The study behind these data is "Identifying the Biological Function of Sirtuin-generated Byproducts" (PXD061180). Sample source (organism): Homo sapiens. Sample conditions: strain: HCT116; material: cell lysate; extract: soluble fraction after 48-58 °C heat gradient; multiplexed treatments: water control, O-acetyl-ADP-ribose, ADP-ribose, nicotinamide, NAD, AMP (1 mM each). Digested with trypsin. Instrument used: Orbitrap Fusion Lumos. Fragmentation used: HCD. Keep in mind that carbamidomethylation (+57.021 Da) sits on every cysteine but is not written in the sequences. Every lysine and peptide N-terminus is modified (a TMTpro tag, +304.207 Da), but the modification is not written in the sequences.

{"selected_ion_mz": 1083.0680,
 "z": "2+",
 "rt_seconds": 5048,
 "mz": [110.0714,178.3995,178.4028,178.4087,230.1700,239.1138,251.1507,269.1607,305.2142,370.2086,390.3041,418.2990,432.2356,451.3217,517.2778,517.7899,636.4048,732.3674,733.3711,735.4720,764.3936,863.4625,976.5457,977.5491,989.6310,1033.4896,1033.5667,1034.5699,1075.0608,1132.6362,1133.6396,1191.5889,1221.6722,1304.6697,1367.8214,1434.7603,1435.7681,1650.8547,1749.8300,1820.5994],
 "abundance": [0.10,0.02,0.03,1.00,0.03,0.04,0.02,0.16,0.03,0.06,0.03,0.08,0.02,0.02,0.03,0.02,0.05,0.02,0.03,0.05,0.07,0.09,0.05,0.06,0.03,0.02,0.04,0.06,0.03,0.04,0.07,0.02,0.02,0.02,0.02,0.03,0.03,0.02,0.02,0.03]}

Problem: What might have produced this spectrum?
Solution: LGCEVLGVSVDSQFTHL
Reliability: 0.99
Other candidates: n/a

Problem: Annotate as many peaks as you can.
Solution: Imm-H at 110.07, y2-H2O at 251.15, y2 at 269.16, tag ion at 305.21, y3 at 370.21, a1 at 390.30, b1 at 418.30, y4 at 517.28, y6 at 732.37, b4 at 764.39, b5 at 863.46, b6 at 976.55, b6 iso1 at 977.55, y9 at 1033.49, b7 at 1033.57, b7 iso1 at 1034.57, b8 at 1132.64

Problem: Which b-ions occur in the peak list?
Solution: b1, b4, b5, b6, b7 and b8.

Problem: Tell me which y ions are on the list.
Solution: y2, y3, y4, y6 and y9.

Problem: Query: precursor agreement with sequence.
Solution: m/z calculated: 1083.0652. Resulting error: +2.6 ppm.